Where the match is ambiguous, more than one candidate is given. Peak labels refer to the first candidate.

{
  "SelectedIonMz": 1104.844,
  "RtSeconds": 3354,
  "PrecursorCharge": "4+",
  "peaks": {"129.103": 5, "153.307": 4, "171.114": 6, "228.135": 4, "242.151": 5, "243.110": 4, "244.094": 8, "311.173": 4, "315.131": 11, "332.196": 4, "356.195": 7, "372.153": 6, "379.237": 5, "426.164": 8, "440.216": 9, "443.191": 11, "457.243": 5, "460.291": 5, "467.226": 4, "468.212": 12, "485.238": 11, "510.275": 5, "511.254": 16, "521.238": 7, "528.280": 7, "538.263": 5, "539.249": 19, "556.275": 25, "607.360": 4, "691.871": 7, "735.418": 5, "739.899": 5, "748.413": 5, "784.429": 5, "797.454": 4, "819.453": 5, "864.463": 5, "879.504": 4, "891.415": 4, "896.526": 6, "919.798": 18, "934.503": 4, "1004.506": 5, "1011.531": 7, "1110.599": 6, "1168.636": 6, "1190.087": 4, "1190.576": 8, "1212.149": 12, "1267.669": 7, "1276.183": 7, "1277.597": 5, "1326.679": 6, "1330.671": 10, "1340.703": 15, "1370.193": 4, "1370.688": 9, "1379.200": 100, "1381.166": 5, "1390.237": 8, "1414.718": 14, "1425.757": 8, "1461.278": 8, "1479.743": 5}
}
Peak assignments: 1168.636 -> y20²⁺, 1212.149 -> y21²⁺, 1276.183 -> y22²⁺, 1340.703 -> y23²⁺, 1390.237 -> y24²⁺, 1425.757 -> y25²⁺, 1461.278 -> y26²⁺, 457.243 -> b4, 797.454 -> b7, 896.526 -> b8, 691.871 -> b13²⁺, 748.413 -> b14²⁺, 819.453 -> b16²⁺, 129.103 -> y1-H2O, 1267.669 -> y22-NH3²⁺, 311.173 -> b3-NH3, 440.216 -> b4-NH3, 879.504 -> b8-NH3, 739.899 -> b14-NH3²⁺
Suggested sequence: QKAEVQLVGDSINIAAVEQSEDMYATIDLVLDKLEAQLKK (prob. 90%)
Modified residues: none
Chemical formula: C193H323N49O66S
Backbone bonds with an ion: 11 of 39
From protein: Ribosome hibernation promoting factor (yfiA, Q72BK6)
Position in protein: 50-89
Species: Nitratidesulfovibrio vulgaris
Stretches of unproven order: Q1-E4, V5-L7, G9-N13, E21-K40
Further peaks fit a co-eluting peptide: LGANEAPPAIMSMYLGEQLTDVFEQFKQGK (3+, m/z 1104.89): 171.114 -> b2, 242.151 -> b3, 332.196 -> y3, 356.195 -> b4, 460.291 -> y4, 485.238 -> b5, 556.275 -> b6, 607.360 -> y5, 735.418 -> y6, 864.463 -> y7, 934.503 -> b10, 1011.531 -> y8, 1110.599 -> y9, 1326.679 -> y11

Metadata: The study's record names Nitratidesulfovibrio vulgaris str. Hildenborough and Methanococcus maripaludis S2. Sample conditions: material: whole cells; medium: CCMA medium, anaerobic, 37 °C; time: stationary phase. Digestion enzyme: trypsin. MS instrument: Orbitrap Exploris 480 | fragmentation: HCD.